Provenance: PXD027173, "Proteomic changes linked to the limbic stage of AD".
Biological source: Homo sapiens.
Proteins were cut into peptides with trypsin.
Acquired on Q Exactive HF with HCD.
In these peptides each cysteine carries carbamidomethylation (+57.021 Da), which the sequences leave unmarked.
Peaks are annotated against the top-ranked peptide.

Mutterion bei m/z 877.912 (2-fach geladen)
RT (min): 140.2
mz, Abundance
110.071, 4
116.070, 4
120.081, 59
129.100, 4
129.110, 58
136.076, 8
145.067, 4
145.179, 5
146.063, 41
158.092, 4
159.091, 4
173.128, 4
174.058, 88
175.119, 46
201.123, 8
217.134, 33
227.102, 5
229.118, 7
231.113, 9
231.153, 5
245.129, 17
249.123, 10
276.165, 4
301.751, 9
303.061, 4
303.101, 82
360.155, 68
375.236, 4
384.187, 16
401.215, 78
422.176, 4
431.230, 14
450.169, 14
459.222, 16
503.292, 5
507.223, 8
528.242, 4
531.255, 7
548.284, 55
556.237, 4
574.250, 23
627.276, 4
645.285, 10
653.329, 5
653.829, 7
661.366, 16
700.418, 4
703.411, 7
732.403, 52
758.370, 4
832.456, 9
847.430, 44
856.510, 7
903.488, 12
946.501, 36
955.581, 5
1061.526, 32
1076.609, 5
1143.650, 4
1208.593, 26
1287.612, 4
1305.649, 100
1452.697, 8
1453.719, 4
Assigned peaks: 120.081 is imm. F, 146.063 is a1, 158.092 is y1-17, 174.058 is b1, 175.119 is y1, 217.134 is int(FP-28), 227.102 is int(PE), 245.129 is int(FP), 303.101 is b2, 360.155 is int(PFD), 384.187 is y3-17, 401.215 is y3, 422.176 is a3, 450.169 is b3, 459.222 is int(PFDV), 507.223 is int(FPFD), 531.255 is y4-17, 548.284 is y4, 574.250 is int(PFDVD), 645.285 is int(PFDVDA), 653.329 is y11^2, 653.829 is y11^2 13C, 661.366 is y5, 732.403 is y6, 847.430 is y7, 946.501 is y8, 1061.526 is y9, 1208.593 is y10, 1305.649 is y11
What it could be: {"[Acetyl]-MEFPFDVDALFPER": 0.99}
Formula: C82H115N17O24S
Calculated monoisotopic mass: 1753.8022 Da
Bond coverage: 12 of 13
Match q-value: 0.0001
Protein match: Alpha-tubulin N-acetyltransferase 1 (ATAT1, Q5SQI0)
Residues: 1-14
Protein's organism: Homo sapiens
Measured neutral mass: 1753.809 Da